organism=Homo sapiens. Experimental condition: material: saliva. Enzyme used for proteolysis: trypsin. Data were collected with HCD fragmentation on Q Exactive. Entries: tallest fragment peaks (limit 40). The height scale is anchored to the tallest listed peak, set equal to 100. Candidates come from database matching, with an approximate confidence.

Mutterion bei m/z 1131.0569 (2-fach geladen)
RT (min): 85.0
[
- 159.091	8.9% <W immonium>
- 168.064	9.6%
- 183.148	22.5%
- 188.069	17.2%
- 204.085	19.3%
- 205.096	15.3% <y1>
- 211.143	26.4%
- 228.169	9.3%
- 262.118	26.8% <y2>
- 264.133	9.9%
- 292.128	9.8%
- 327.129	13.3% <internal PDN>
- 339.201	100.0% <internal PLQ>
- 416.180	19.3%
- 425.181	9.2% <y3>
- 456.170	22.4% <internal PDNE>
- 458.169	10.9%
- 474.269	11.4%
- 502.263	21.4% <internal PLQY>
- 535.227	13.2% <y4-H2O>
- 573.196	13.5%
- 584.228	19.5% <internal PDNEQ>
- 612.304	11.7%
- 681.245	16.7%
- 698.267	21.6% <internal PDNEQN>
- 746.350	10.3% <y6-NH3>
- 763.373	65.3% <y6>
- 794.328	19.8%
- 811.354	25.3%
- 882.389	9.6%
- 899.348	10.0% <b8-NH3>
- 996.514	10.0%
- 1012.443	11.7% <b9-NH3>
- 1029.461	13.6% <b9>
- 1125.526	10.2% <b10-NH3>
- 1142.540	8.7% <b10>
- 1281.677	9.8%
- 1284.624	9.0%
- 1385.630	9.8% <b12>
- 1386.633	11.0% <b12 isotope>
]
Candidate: FAPDNEQNILWGLPLQYGW, 0.90
Molecular formula: C108H149N25O29 | Mass error: +1.7 ppm | Backbone bonds with an ion: 7 of 18 | Source protein: Protein LEG1 homolog (LEG1, Q6P5S2) | Protein positions: 78-96 | Taxon: Homo sapiens | Precursor neutral mass: 2260.099 Da | Peptide ends: one end was not made by the enzyme